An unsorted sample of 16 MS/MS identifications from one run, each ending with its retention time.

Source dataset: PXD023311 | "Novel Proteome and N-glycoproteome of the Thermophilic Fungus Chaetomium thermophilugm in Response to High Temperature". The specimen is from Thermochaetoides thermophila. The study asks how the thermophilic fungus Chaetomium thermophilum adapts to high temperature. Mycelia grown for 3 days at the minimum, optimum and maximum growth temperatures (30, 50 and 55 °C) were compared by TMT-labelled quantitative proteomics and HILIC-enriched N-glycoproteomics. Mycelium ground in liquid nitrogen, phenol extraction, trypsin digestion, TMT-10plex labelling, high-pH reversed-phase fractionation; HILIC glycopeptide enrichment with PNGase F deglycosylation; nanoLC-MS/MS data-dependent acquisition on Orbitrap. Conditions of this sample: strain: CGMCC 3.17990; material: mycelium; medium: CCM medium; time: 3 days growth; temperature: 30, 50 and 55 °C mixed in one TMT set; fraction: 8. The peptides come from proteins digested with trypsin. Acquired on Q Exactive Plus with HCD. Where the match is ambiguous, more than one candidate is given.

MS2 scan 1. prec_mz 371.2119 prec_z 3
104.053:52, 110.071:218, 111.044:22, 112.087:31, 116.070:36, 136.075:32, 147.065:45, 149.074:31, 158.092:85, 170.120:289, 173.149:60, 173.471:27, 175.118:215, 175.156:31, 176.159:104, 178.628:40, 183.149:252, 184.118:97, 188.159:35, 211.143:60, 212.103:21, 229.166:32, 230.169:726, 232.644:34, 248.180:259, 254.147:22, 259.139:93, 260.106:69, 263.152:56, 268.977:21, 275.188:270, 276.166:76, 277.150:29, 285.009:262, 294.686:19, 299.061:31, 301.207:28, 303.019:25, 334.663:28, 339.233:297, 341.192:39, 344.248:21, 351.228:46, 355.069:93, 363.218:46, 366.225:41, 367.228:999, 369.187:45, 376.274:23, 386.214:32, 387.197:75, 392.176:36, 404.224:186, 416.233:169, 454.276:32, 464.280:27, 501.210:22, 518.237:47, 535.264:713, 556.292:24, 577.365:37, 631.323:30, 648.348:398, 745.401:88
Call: (tmt)-HPLMQTR
Confidence: 99%
Identified fragments: 104.053 M immonium | 110.071 H immonium | 112.087 R-17 immonium | 158.092 y(1)-17 | 175.118 y(1) | 183.149 internal PL-28 | 184.118 b(1)^2 | 211.143 internal PL | 230.169 cleaved tag | 232.644 b(2)^2 | 259.139 y(2)-17 | 260.106 internal MQ | 276.166 y(2) | 339.233 a(1) | 367.228 b(1) | 386.214 y(3)-18 | 387.197 y(3)-17 | 404.224 y(3) | 464.280 b(2) | 518.237 y(4)-17 | 535.264 y(4) | 577.365 b(3) | 631.323 y(5)-17 | 648.348 y(5) | 745.401 y(6)
Eluted at 8.1 min

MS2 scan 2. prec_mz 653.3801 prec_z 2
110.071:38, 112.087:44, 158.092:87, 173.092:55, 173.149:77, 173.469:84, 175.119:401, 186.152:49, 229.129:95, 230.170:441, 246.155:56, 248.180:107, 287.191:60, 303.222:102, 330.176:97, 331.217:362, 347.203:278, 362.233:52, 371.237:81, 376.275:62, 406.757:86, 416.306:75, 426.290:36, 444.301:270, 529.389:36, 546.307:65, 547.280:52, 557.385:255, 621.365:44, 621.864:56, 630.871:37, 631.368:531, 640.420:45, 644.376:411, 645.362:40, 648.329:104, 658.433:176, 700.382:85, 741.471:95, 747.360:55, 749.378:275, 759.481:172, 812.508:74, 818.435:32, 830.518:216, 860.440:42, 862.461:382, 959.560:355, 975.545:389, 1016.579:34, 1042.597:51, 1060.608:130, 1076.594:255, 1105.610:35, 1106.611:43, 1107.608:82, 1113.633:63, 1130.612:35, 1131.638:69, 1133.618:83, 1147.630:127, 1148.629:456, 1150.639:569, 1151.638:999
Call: (tmt)-TILTTAETAR
Confidence: 99%
Identified fragments: 112.087 R-17 immonium | 158.092 y(1)-17 | 173.092 internal TA | 175.119 y(1) | 229.129 y(2)-17 | 230.170 cleaved tag | 246.155 y(2) | 303.222 a(1) | 330.176 y(3)-17 | 331.217 b(1) | 347.203 y(3) | 416.306 a(2) | 426.290 b(2)-18 | 444.301 b(2) | 529.389 a(3) | 547.280 y(5) | 557.385 b(3) | 640.420 b(4)-18 | 644.376 precursor-18^2 | 648.329 y(6) | 658.433 b(4) | 741.471 b(5)-18 | 749.378 y(7) | 759.481 b(5) | 812.508 b(6)-18 | 830.518 b(6) | 862.461 y(8) | 959.560 b(7) | 975.545 y(9) | 1042.597 b(8)-18 | 1060.608 b(8) | 1113.633 b(9)-18 | 1131.638 b(9)
Eluted at 17.3 min

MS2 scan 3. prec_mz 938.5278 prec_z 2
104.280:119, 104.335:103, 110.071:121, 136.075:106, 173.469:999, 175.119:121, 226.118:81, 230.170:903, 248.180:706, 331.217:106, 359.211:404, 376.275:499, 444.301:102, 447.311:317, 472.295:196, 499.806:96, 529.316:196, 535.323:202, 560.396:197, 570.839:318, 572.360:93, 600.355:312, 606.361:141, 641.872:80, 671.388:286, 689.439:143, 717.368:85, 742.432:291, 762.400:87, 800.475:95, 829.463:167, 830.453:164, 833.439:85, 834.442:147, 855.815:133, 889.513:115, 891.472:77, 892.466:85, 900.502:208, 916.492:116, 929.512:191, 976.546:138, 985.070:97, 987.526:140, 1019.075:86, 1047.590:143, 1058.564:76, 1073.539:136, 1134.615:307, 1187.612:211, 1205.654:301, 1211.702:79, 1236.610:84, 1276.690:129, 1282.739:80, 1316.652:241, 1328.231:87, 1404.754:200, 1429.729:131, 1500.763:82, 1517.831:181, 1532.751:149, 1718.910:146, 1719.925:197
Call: (tmt)-ELGAAASASAEEIAK(tmt)
Confidence: 90%
Identified fragments: 230.170 cleaved tag | 331.217 a(1) | 359.211 b(1) | 376.275 y(1) | 444.301 a(2) | 447.311 y(2) | 472.295 b(2) | 529.316 b(3) | 560.396 y(3) | 572.360 a(4) | 600.355 b(4) | 671.388 b(5) | 689.439 y(4) | 742.432 b(6) | 800.475 y(5)-18 | 829.463 b(7) | 889.513 y(6) | 900.502 b(8) | 929.512 precursor-18^2 | 976.546 y(7) | 987.526 b(9) | 1047.590 y(8) | 1058.564 b(10) | 1134.615 y(9) | 1187.612 b(11) | 1205.654 y(10) | 1276.690 y(11) | 1316.652 b(12) | 1404.754 y(13) | 1429.729 b(13) | 1500.763 b(14) | 1517.831 y(14)
Eluted at 21.3 min

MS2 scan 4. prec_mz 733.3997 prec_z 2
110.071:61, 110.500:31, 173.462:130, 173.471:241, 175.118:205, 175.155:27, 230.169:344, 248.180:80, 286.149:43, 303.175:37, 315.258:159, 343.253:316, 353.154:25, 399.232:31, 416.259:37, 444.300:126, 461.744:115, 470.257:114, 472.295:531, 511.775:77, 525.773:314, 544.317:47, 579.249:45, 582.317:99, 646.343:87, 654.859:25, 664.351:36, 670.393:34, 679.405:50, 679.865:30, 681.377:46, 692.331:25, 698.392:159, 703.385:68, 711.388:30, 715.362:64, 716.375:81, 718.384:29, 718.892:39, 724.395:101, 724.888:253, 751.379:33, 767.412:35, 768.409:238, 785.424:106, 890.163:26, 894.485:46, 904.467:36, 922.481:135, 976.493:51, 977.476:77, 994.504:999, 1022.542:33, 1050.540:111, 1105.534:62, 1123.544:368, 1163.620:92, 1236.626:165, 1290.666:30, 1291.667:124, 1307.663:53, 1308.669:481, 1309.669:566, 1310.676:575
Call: (tmt)-LEPESHQIQR
Confidence: 99%
Identified fragments: 110.071 H immonium | 175.118 y(1) | 230.169 cleaved tag | 286.149 y(2)-17 | 303.175 y(2) | 315.258 a(1) | 343.253 b(1) | 353.154 internal SHQ | 399.232 y(3)-17 | 416.259 y(3) | 444.300 a(2) | 461.744 b(6)^2 | 472.295 b(2) | 525.773 b(7)^2 | 544.317 y(4) | 579.249 internal PESHQ | 582.317 b(8)^2 | 646.343 b(9)^2 | 664.351 y(5)-17 | 670.393 a(4) | 681.377 y(5) | 692.331 internal PESHQI | 698.392 b(4) | 724.395 precursor-18^2 | 724.888 precursor-17^2 | 751.379 y(6)-17 | 767.412 b(5)-18 | 768.409 y(6) | 785.424 b(5) | 894.485 a(6) | 904.467 b(6)-18 | 922.481 b(6) | 976.493 y(8)-18 | 977.476 y(8)-17 | 994.504 y(8) | 1022.542 a(7) | 1050.540 b(7) | 1105.534 y(9)-18 | 1123.544 y(9) | 1163.620 b(8)
Eluted at 10.1 min

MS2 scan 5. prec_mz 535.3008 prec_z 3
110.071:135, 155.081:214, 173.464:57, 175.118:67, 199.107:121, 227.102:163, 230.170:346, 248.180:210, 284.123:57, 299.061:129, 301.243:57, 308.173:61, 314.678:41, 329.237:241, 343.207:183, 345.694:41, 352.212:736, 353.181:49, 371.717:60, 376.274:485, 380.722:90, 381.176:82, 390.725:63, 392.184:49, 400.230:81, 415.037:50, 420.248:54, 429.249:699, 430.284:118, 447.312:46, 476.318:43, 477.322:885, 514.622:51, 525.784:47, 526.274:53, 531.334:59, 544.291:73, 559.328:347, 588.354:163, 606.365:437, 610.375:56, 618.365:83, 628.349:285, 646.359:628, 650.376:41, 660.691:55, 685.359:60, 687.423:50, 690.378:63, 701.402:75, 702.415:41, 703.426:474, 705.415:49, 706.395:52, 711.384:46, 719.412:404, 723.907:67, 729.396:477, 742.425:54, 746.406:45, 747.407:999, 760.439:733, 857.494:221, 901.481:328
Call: (tmt)-VTESTPGPETK(tmt)
Confidence: 99%
Identified fragments: 155.081 internal PG | 199.107 internal TP | 227.102 internal PE | 230.170 cleaved tag | 284.123 internal GPE | 301.243 a(1) | 329.237 b(1) | 343.207 y(4)-18^2 | 352.212 y(4)^2 | 353.181 internal TPGP | 371.717 y(5)-18^2 | 376.274 y(1) | 380.722 y(5)^2 | 381.176 internal PGPE | 420.248 y(6)-18^2 | 429.249 y(6)^2 | 430.284 b(2) | 477.322 y(2) | 531.334 a(3) | 559.328 b(3) | 588.354 y(3)-18 | 606.365 y(3) | 618.365 a(4) | 628.349 b(4)-18 | 646.359 b(4) | 719.412 a(5) | 729.396 b(5)-18 | 742.425 y(5)-18 | 747.407 b(5) | 760.439 y(5) | 857.494 y(6) | 901.481 b(7)
Eluted at 12.6 min

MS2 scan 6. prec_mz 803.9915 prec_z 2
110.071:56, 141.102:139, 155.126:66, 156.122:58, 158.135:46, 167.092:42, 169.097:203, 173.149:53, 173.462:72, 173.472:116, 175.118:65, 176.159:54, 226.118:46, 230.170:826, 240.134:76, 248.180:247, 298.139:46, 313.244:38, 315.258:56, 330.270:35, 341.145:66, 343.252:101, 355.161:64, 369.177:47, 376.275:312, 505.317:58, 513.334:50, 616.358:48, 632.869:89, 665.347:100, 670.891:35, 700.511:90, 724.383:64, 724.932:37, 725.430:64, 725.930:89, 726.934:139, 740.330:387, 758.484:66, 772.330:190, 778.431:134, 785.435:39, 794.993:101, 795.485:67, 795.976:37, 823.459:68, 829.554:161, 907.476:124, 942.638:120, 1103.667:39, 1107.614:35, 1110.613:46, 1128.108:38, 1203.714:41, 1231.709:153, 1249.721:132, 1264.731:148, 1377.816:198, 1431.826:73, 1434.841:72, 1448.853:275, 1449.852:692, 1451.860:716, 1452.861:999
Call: (tmt)-IK(tmt)ELC(cam)EK(tmt)
Confidence: 99%
Identified fragments: 230.170 cleaved tag | 315.258 a(1) | 343.252 b(1) | 376.275 y(1) | 505.317 y(2) | 616.358 b(6)^2 | 632.869 y(6)^2 | 665.347 y(3) | 700.511 b(2) | 778.431 y(4) | 794.993 precursor-18^2 | 795.485 precursor-17^2 | 829.554 b(3) | 907.476 y(5) | 942.638 b(4) | 1203.714 a(6) | 1231.709 b(6) | 1264.731 y(6)
Eluted at 16.5 min

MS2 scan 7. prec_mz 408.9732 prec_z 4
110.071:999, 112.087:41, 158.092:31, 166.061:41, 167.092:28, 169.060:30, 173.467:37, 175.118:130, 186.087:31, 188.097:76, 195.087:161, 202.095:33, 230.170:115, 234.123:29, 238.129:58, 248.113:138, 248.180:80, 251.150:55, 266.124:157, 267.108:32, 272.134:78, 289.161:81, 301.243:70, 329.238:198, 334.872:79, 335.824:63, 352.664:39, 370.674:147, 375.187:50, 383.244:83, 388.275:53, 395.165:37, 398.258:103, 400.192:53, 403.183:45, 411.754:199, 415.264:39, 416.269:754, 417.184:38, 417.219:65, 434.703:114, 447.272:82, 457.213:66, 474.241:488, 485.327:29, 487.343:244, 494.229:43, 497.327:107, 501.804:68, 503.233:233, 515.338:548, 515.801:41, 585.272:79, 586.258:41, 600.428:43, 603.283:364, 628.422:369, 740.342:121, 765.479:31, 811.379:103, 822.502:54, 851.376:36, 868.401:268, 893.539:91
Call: (tmt)-VSVLHGAHEGQNR
Confidence: 99%
Identified fragments: 110.071 H immonium | 112.087 R-17 immonium | 158.092 y(1)-17 | 167.092 internal HG-28 | 175.118 y(1) | 186.087 internal GQ | 195.087 internal HG | 230.170 cleaved tag | 251.150 internal LH | 266.124 internal HGA | 267.108 internal HE | 272.134 y(2)-17 | 289.161 y(2) | 301.243 a(1) | 329.238 b(1) | 335.824 y(9)^3 | 370.674 y(6)^2 | 383.244 b(5)^2 | 388.275 a(2) | 395.165 internal GAHE | 398.258 b(2)-18 | 400.192 y(3)-17 | 403.183 internal HGAH | 411.754 b(6)^2 | 416.269 b(2) | 417.219 y(3) | 434.703 y(8)^2 | 447.272 b(7)^2 | 457.213 y(4)-17 | 474.241 y(4) | 487.343 a(3) | 494.229 y(9)-18^2 | 497.327 b(3)-18 | 503.233 y(9)^2 | 515.338 b(3) | 515.801 b(8)^2 | 585.272 y(5)-18 | 586.258 y(5)-17 | 600.428 a(4) | 603.283 y(5) | 628.422 b(4) | 740.342 y(6) | 765.479 b(5) | 811.379 y(7) | 822.502 b(6) | 851.376 y(8)-17 | 868.401 y(8) | 893.539 b(7)
Eluted at 8.3 min

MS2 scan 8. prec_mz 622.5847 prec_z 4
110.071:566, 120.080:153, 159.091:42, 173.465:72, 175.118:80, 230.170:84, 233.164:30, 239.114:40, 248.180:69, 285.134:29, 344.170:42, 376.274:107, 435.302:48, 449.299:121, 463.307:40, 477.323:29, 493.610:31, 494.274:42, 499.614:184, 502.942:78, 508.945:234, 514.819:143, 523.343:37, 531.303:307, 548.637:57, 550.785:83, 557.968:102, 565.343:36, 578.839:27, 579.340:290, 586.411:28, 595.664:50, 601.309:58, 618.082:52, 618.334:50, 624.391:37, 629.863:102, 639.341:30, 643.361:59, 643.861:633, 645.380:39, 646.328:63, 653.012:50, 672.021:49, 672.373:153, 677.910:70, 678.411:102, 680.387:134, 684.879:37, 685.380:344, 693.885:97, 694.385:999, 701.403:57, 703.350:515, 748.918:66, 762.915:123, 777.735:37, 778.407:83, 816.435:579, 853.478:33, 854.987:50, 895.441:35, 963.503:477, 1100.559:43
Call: (tmt)-GK(tmt)GPVMEETHFLGDGLWR
Confidence: 99%
Identified fragments: 110.071 H immonium | 120.080 F immonium | 159.091 W immonium | 175.118 y(1) | 230.170 cleaved tag | 239.114 internal TH | 285.134 internal HF | 344.170 y(2)-17 | 449.299 b(5)^2 | 508.945 b(10)^3 | 514.819 b(6)^2 | 531.303 y(4) | 550.785 y(9)^2 | 557.968 b(11)^3 | 579.340 b(7)^2 | 595.664 b(12)^3 | 601.309 y(10)^2 | 618.082 precursor-18^4 | 618.334 precursor-17^4 | 643.861 b(8)^2 | 646.328 y(5) | 653.012 b(14)^3 | 672.021 b(15)^3 | 685.380 b(9)-18^2 | 694.385 b(9)^2 | 703.350 y(6) | 762.915 b(10)^2 | 816.435 y(7) | 963.503 y(8) | 1100.559 y(9)
Eluted at 25.7 min

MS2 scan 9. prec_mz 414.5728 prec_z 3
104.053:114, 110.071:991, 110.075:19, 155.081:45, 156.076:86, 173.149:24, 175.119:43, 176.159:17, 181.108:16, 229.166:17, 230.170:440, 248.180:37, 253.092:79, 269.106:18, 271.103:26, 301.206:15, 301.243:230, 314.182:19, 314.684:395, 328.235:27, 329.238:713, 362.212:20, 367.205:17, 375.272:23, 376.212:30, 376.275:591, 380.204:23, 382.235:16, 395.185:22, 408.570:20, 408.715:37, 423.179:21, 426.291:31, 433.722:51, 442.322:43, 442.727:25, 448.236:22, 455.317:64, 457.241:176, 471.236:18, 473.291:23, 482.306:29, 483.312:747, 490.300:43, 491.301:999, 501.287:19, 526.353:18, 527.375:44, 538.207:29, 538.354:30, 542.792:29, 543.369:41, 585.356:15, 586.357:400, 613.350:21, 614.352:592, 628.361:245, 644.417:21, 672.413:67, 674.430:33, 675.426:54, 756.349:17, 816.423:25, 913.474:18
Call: (tmt)-VPGMHDK(tmt)
Confidence: 99%
Identified fragments: 104.053 M immonium | 110.071 H immonium | 155.081 internal PG | 230.170 cleaved tag | 253.092 internal HD | 269.106 internal MH | 301.243 a(1) | 314.684 y(3)^2 | 329.238 b(1) | 367.205 b(5)-18^2 | 376.212 b(5)^2 | 376.275 y(1) | 380.204 y(4)^2 | 408.570 precursor-18^3 | 408.715 y(5)^2 | 423.179 internal PGMH | 426.291 b(2) | 433.722 b(6)^2 | 448.236 y(6)-18^2 | 455.317 a(3) | 457.241 y(6)^2 | 473.291 y(2)-18 | 483.312 b(3) | 491.301 y(2) | 538.207 internal PGMHD | 586.357 a(4) | 614.352 b(4) | 628.361 y(3) | 816.423 y(5) | 913.474 y(6)
Eluted at 12.0 min

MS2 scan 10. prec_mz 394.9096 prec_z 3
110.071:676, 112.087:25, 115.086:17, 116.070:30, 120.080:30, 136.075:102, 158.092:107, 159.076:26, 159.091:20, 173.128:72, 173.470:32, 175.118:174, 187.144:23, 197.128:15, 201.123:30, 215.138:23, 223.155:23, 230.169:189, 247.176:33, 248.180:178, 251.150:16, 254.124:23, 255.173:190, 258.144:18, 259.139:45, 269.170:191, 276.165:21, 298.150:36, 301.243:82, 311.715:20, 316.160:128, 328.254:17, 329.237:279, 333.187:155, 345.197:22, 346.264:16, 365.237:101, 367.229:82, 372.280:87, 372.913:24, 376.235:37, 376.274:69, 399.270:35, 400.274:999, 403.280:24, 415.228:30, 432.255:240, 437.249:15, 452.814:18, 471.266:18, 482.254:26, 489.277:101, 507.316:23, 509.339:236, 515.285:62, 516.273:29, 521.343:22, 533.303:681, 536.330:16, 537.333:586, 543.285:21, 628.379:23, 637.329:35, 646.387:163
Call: (tmt)-VAHITVGTR
Confidence: 99%
Identified fragments: 110.071 H immonium | 112.087 R-17 immonium | 158.092 y(1)-17 | 159.076 internal GT | 173.128 internal TV-28 | 175.118 y(1) | 187.144 internal IT-28 | 197.128 internal IT-18 | 201.123 internal TV | 215.138 internal IT | 223.155 internal HI-28 | 230.169 cleaved tag | 251.150 internal HI | 258.144 internal TVG | 259.139 y(2)-17 | 269.170 b(3)^2 | 276.165 y(2) | 301.243 a(1) | 316.160 y(3)-17 | 329.237 b(1) | 333.187 y(3) | 367.229 b(5)-18^2 | 372.280 a(2) | 376.235 b(5)^2 | 400.274 b(2) | 415.228 y(4)-17 | 432.255 y(4) | 509.339 a(3) | 516.273 y(5)-17 | 533.303 y(5) | 537.333 b(3) | 628.379 y(6)-18 | 646.387 y(6)
Eluted at 11.4 min

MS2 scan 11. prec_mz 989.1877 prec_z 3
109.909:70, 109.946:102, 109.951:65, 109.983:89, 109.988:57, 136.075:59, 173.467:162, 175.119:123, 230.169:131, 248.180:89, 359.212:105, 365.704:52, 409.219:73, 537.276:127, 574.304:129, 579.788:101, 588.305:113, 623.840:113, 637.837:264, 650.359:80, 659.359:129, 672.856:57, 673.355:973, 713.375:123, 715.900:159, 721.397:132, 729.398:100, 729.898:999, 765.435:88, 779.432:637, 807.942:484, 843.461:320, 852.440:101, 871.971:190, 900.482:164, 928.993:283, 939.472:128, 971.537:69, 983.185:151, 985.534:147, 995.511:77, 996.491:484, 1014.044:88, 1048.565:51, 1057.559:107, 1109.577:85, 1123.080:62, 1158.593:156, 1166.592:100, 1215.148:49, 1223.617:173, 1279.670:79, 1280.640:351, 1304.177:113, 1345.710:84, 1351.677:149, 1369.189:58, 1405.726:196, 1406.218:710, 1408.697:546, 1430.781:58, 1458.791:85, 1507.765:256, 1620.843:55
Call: (tmt)-ESGARPGQYVAIVGAGGGLGSMAIQYAR
Confidence: 99%
Identified fragments: 136.075 Y immonium | 175.119 y(1) | 230.169 cleaved tag | 359.212 b(1) | 365.704 b(5)^2 | 409.219 y(3) | 537.276 y(4) | 574.304 b(4) | 579.788 b(9)-17^2 | 588.305 b(9)^2 | 637.837 b(10)^2 | 650.359 y(5) | 673.355 b(11)^2 | 713.375 b(5)-17 | 721.397 y(6) | 729.898 b(12)^2 | 779.432 b(13)^2 | 807.942 b(14)^2 | 843.461 b(15)^2 | 852.440 y(7) | 871.971 b(16)^2 | 900.482 b(17)^2 | 928.993 b(18)^2 | 939.472 y(8) | 983.185 precursor-18^3 | 985.534 b(19)^2 | 995.511 b(8)-17 | 996.491 y(9) | 1014.044 b(20)^2 | 1048.565 b(21)-18^2 | 1057.559 b(21)^2 | 1109.577 y(10) | 1123.080 b(22)^2 | 1158.593 b(23)^2 | 1166.592 y(11) | 1215.148 b(24)^2 | 1223.617 y(12) | 1280.640 y(13) | 1304.177 y(27)^2 | 1345.710 b(11) | 1351.677 y(14) | 1408.697 y(15) | 1458.791 b(12) | 1507.765 y(16) | 1620.843 y(17)
Eluted at 27.0 min

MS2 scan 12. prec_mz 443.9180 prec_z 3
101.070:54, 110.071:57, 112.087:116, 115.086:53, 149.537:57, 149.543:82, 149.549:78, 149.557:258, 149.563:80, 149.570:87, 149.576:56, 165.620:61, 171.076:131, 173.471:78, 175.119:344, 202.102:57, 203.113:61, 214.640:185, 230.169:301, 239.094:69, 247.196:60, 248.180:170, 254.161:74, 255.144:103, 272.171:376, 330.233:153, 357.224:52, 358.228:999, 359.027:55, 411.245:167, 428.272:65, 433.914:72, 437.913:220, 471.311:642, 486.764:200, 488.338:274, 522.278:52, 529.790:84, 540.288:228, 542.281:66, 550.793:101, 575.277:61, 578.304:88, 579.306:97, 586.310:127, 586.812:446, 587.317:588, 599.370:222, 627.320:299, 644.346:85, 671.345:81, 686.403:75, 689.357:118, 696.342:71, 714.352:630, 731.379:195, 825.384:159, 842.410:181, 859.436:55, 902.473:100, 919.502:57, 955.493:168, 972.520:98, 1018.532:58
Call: (tmt)-QLQSSERPR
Confidence: 99%
Identified fragments: 101.070 Q immonium | 112.087 R-17 immonium | 175.119 y(1) | 214.640 y(3)^2 | 230.169 cleaved tag | 254.161 y(2)-18 | 255.144 y(2)-17 | 272.171 y(2) | 330.233 a(1) | 358.228 b(1) | 411.245 y(3)-17 | 428.272 y(3) | 437.913 precursor-18^3 | 471.311 b(2) | 486.764 y(8)^2 | 529.790 b(7)^2 | 540.288 y(4)-17 | 599.370 b(3) | 627.320 y(5)-17 | 644.346 y(5) | 686.403 b(4) | 714.352 y(6)-17 | 731.379 y(6) | 842.410 y(7)-17 | 859.436 y(7) | 902.473 b(6) | 955.493 y(8)-17 | 972.520 y(8)
Eluted at 7.0 min

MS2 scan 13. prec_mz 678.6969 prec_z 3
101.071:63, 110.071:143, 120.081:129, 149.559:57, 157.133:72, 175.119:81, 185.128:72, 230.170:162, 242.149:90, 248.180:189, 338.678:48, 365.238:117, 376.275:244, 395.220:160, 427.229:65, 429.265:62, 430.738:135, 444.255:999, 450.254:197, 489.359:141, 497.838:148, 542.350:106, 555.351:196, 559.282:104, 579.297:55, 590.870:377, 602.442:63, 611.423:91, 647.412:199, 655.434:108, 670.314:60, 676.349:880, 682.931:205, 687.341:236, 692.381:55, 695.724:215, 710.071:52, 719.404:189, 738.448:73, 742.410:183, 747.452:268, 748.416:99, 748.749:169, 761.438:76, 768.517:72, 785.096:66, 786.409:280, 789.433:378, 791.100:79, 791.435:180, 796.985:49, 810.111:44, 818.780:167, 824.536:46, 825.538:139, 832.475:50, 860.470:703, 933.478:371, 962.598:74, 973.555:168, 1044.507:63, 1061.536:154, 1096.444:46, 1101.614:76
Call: (tmt)-GYPEIALQFVQDPATR
Confidence: 99%
Identified fragments: 101.071 Q immonium | 120.081 F immonium | 157.133 internal IA-28 | 175.119 y(1) | 185.128 internal IA | 230.170 cleaved tag | 242.149 internal LQ | 427.229 y(4)-17 | 444.255 y(4) | 450.254 b(2) | 559.282 y(5) | 579.297 y(10)-17^2 | 670.314 y(6)-17 | 676.349 b(4) | 687.341 y(6) | 761.438 a(5) | 786.409 y(7) | 789.433 b(5) | 832.475 a(6) | 860.470 b(6) | 933.478 y(8) | 973.555 b(7) | 1044.507 y(9)-17 | 1061.536 y(9) | 1101.614 b(8)
Eluted at 31.7 min

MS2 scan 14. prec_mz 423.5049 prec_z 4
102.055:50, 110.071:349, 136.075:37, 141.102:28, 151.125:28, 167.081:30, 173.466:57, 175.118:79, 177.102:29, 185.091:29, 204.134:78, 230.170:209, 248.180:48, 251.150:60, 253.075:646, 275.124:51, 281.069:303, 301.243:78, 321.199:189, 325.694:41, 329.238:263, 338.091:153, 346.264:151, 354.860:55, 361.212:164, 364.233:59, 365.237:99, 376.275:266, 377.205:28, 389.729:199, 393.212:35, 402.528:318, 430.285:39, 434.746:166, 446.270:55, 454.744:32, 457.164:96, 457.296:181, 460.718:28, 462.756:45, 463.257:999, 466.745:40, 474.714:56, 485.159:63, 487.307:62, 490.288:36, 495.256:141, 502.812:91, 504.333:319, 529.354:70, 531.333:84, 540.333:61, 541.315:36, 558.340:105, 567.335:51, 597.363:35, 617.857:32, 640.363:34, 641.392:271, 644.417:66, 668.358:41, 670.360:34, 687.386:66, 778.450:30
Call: (tmt)-VQTELLHHQK(tmt)
Confidence: 99%
Identified fragments: 102.055 E immonium | 110.071 H immonium | 230.170 cleaved tag | 301.243 a(1) | 321.199 y(3)^2 | 329.238 b(1) | 364.233 internal LLH | 376.275 y(1) | 389.729 y(4)^2 | 446.270 y(5)^2 | 457.296 b(2) | 487.307 y(2)-17 | 502.812 y(6)^2 | 504.333 y(2) | 540.333 b(3)-18 | 541.315 b(3)-17 | 558.340 b(3) | 567.335 y(7)^2 | 617.857 y(8)^2 | 641.392 y(3) | 670.360 b(4)-17 | 687.386 b(4) | 778.450 y(4)
Eluted at 12.6 min

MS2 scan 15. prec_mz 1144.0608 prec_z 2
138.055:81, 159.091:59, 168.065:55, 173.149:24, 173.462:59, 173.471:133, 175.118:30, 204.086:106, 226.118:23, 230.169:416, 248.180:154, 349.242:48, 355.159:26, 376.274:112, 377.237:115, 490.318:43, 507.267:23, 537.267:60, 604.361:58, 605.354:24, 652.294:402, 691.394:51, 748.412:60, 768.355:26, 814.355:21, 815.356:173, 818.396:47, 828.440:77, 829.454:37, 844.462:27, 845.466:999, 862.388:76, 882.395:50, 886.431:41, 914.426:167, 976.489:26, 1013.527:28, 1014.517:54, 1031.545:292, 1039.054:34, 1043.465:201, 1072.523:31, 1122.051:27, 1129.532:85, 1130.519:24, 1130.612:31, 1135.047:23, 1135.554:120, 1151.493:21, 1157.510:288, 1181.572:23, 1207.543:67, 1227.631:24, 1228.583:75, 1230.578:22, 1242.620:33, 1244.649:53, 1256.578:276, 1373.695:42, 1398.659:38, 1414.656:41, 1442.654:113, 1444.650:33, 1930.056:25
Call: (tmt)-FC(cam)DYVENVWPGSNNK(tmt)
Confidence: 99%
Identified fragments: 159.091 W immonium | 230.169 cleaved tag | 349.242 a(1) | 376.274 y(1) | 377.237 b(1) | 490.318 y(2) | 507.267 y(7)-18^2 | 537.267 b(2) | 604.361 y(3) | 652.294 b(3) | 691.394 y(4) | 748.412 y(5) | 815.356 b(4) | 828.440 y(6)-17 | 845.466 y(6) | 886.431 a(5) | 914.426 b(5) | 1013.527 y(7)-18 | 1014.517 y(7)-17 | 1031.545 y(7) | 1043.465 b(6) | 1130.612 y(8) | 1135.047 precursor-18^2 | 1135.554 precursor-17^2 | 1157.510 b(7) | 1227.631 y(9)-17 | 1228.583 a(8) | 1244.649 y(9) | 1256.578 b(8) | 1373.695 y(10) | 1414.656 a(9) | 1442.654 b(9)
Eluted at 29.9 min

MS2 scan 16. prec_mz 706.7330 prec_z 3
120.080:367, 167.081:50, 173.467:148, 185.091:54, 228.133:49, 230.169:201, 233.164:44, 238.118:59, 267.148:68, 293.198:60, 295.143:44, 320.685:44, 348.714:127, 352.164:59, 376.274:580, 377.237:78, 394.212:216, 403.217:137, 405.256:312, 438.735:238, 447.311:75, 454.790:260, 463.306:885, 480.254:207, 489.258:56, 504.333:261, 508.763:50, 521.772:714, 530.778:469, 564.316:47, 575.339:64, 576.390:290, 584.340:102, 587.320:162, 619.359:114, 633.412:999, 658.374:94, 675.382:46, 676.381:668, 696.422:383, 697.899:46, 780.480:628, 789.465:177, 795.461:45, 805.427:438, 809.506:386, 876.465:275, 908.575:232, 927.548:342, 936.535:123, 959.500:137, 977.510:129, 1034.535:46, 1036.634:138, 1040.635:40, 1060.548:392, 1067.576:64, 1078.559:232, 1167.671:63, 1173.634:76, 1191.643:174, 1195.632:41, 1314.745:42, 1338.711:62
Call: (tmt)-FPTTEATTLFFGISK(tmt)
Confidence: 99%
Identified fragments: 120.080 F immonium | 230.169 cleaved tag | 267.148 internal FF-28 | 295.143 internal FF | 352.164 internal FFG | 376.274 y(1) | 377.237 b(1) | 463.306 y(2) | 575.339 b(3) | 576.390 y(3) | 633.412 y(4) | 658.374 b(4)-18 | 676.381 b(4) | 780.480 y(5) | 805.427 b(5) | 876.465 b(6) | 927.548 y(6) | 959.500 b(7)-18 | 977.510 b(7) | 1040.635 y(7) | 1060.548 b(8)-18 | 1078.559 b(8) | 1173.634 b(9)-18 | 1191.643 b(9) | 1338.711 b(10)
Eluted at 34.6 min